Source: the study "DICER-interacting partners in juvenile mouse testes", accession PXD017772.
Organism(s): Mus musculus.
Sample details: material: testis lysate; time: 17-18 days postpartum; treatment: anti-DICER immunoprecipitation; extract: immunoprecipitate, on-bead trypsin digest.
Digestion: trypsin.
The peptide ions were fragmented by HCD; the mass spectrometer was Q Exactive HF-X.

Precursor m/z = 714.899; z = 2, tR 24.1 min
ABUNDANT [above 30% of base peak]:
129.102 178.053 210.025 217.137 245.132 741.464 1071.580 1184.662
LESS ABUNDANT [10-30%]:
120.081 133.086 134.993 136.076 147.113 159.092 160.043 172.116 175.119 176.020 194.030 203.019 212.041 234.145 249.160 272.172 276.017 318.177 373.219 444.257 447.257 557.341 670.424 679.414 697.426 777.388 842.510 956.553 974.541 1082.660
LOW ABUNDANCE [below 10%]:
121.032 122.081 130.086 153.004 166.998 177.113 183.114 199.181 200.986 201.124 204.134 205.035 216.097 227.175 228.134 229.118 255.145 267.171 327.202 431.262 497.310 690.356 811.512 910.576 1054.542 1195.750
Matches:
* MLLDNTALLATPR	high
Modifications: none | Formula: C62H109N17O19S | Theoretical neutral mass: 1427.7806 Da | Cleavages seen: 11 of 12 | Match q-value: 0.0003 | Residues the ladder does not order: M1-L2
Annotated peaks:
  175.119 y1
  217.137 a2
  245.132 b2
  255.145 y2-NH3
  272.172 y2
  327.202 y6-NH3²⁺
  373.219 y3
  444.257 y4
  557.341 y5
  670.424 y6
  741.464 y7
  842.510 y8
  956.553 y9
  1071.580 y10
  1184.662 y11